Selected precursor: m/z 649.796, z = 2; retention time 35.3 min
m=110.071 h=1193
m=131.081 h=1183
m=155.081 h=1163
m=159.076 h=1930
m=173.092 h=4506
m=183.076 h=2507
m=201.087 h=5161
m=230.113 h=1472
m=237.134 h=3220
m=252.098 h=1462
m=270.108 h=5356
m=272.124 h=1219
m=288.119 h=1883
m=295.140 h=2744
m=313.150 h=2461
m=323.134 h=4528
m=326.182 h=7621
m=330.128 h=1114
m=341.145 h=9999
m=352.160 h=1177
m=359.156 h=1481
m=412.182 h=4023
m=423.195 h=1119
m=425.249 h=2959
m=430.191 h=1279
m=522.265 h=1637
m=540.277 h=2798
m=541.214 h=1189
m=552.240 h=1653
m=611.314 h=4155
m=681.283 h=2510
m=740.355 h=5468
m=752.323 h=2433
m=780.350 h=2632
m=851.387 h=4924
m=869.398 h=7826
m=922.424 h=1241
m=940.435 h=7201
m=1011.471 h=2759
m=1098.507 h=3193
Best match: EASAAEEADVHVA
Estimated probability: 99%
Other candidates: none
Mods: none
Molecular formula: C53H83N15O23
Share of listed intensity explained: 82%
Bond coverage: 9 of 12
From protein: Enolase-phosphatase E1 (ENOPH1, Q9UHY7)
Position in protein: 216-228
Order taken from the database: E1-A2, H11-A13
Labelled peaks:
imm(H) 110.071
int. AS-CO 131.081
int. AS 159.076
a2 173.092
b2-H2O 183.076
b2 201.087
int. ASA 230.113
int. VH 237.134
b3-H2O 270.108
int. AAE 272.124
b3 288.119
y3 326.182
int. AEE 330.128
b4-H2O 341.145
int. DVH 352.160
b4 359.156
b5-H2O 412.182
int. ADVH 423.195
y4 425.249
b5 430.191
y5-H2O 522.265
y5 540.277
y6 611.314
y7 740.355
y8-H2O 851.387
y8 869.398
y9-H2O 922.424
y9 940.435
y10 1011.471
y11 1098.507

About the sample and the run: The material is from Homo sapiens. Fragmentation type: HCD.